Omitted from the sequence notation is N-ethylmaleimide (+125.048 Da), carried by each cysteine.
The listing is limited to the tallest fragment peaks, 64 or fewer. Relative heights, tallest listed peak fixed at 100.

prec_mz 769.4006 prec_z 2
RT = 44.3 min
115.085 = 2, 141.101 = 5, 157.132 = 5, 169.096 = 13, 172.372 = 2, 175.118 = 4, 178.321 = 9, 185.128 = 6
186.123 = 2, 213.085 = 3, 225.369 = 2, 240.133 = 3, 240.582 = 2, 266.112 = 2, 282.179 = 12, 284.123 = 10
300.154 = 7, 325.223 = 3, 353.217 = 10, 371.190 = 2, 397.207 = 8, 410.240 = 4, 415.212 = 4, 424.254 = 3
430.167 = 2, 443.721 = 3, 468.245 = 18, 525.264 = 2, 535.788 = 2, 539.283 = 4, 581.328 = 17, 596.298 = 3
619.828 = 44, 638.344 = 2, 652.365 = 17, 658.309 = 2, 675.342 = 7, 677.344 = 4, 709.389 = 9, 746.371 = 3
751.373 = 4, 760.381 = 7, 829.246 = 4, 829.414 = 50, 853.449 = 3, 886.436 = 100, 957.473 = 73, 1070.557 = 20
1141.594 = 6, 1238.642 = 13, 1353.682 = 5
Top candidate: ALDPALAGPGPSSSAAR (very strong, 99%)
Modifications: none
Chemical formula: C65H108N20O23
Calculated mass: 1536.7896 Da
Backbone bonds with an ion: 9 of 16
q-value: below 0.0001
Measured neutral mass: 1536.787 Da
Specificity: one end was not made by the enzyme
Order not shown by the fragments: A1-L2, P9-G10, P11-A16
Marked peaks:
- 141.101: int. PA-28
- 157.132: a2
- 169.096: int. PA
- 175.118: y1
- 185.128: b2
- 213.085: int. DP
- 282.179: int. PAL
- 284.123: int. DPA
- 300.154: b3
- 353.217: int. PALA
- 397.207: b4
- 410.240: int. PALAG
- 415.212: y9^2+
- 443.721: y10^2+
- 468.245: b5
- 535.788: y12^2+
- 581.328: b6
- 619.828: y14^2+
- 652.365: b7
- 658.309: y7-17
- 675.342: y7
- 677.344: y15^2+
- 709.389: b8
- 829.414: y9
- 886.436: y10
- 957.473: y11
- 1070.557: y12
- 1141.594: y13
- 1238.642: y14
- 1353.682: y15

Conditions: Organisms in this study: Yarrowia lipolytica and Rhodotorula toruloides. The sample: strain: IFO0880; material: cells; method: label-free data-dependent acquisition, Orbitrap Fusion Lumos. Digestion of the proteins employed trypsin. How were the ions fragmented? By HCD.